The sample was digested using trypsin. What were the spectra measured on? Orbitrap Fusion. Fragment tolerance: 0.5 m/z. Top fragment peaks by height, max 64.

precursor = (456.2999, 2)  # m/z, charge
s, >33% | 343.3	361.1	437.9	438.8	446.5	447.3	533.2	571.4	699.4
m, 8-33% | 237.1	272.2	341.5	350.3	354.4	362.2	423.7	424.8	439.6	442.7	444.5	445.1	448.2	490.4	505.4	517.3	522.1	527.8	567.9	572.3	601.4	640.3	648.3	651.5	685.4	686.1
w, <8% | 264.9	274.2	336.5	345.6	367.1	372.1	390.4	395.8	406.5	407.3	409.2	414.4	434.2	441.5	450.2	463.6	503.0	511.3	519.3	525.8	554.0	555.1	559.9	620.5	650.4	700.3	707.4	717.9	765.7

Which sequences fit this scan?
VLKPLVDK - confident, 99%

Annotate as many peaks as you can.
341.5 = b3 or y6-18(2+); 350.3 = y6(2+); 361.1 = y3; 362.2 = y3+i; 447.3 = precursor-18(2+); 571.4 = y5; 572.3 = y5+i; 650.4 = b6; 699.4 = y6; 700.3 = y6+i; 765.7 = b7

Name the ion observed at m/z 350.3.
The annotation at m/z 350.3 is y6(2+), which stands for the last 6 residues (KPLVDK), charge 2+.

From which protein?
Photosystem II subunit Q-2 (KP509_07G029100, A0A8T2UFL2), residues 175 to 182.

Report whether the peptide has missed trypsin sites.
Count: 0.

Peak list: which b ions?
b6 and b7.